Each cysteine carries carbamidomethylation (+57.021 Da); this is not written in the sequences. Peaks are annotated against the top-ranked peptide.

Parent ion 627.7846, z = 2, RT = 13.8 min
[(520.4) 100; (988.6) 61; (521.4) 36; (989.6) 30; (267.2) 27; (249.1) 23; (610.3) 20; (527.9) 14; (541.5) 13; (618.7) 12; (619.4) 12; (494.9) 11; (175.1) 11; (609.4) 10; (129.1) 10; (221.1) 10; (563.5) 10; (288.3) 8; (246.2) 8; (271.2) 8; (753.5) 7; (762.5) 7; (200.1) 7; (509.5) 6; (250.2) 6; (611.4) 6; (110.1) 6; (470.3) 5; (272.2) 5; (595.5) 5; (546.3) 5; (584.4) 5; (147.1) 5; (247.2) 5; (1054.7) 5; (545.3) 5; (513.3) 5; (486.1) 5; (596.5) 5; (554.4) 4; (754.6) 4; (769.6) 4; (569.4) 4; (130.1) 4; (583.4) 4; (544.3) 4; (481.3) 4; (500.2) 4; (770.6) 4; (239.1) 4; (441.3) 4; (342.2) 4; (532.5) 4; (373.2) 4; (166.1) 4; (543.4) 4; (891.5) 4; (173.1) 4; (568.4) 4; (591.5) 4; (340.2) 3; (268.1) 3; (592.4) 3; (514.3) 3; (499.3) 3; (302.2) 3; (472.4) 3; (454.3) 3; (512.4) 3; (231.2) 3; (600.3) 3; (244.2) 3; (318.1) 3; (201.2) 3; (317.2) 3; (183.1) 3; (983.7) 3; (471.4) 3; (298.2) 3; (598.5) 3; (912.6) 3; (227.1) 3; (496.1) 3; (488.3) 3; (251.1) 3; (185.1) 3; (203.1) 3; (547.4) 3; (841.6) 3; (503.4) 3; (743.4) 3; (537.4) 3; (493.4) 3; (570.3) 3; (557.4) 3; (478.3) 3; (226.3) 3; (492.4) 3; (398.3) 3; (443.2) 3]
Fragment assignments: 110.1 (imm H), 175.1 (y1), 239.1 (a2), 249.1 (b2-18), 267.2 (b2), 271.2 (y2-17), 288.3 (y2), 494.9 (y8^2), 546.3 (y4), 563.5 (y9^2), 618.7 (parent-18^2), 762.5 (y6), 891.5 (y7), 988.6 (y8), 989.6 (y8 M+1)
Candidate: EHPETDEEIR
Match confidence: very strong
Error: +1.8 ppm; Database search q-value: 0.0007; Protein: Erythrocyte membrane pfemp3, related protein (TGME49_268580, S8G906); Taxon: Toxoplasma gondii; Order not fixed by the main ion series: T5-D6

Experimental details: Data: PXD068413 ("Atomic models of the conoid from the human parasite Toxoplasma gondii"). Species: Toxoplasma gondii. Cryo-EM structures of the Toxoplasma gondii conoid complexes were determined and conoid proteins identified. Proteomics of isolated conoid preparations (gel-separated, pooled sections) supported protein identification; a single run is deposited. Enzymatic digestion was performed using trypsin. The mass spectrometer used for acquisition was Orbitrap Eclipse. Fragment tolerance: 0.5 m/z.